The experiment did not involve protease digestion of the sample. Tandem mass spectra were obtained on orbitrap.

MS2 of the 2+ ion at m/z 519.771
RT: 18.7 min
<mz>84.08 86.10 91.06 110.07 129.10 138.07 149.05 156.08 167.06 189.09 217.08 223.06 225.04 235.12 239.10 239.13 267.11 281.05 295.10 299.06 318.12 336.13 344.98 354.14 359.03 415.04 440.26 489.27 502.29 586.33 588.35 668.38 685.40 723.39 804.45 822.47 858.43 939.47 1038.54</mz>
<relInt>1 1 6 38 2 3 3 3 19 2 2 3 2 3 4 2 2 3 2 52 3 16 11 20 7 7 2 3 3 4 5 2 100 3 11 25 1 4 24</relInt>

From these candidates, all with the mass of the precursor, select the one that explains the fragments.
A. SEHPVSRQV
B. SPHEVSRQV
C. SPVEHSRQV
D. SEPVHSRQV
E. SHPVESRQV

It's A: SEHPVSRQV. b and y ions matched in the spectrum: 6 for A, 2 for B, 1 for C, 3 for D and 1 for E.

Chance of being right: 99%
Explained peaks: 685.40 -> y6, 110.07 -> immonium H, 822.47 -> y7, 1038.54 -> precursor, 354.14 -> b3, 336.13 -> b3-H2O, 804.45 -> y7-H2O, 588.35 -> y5, 235.12 -> HP internal, 489.27 -> y4, 668.38 -> y6-NH3, 189.09 -> a2, 267.11 -> EH internal, 440.26 -> PVSR internal, 217.08 -> b2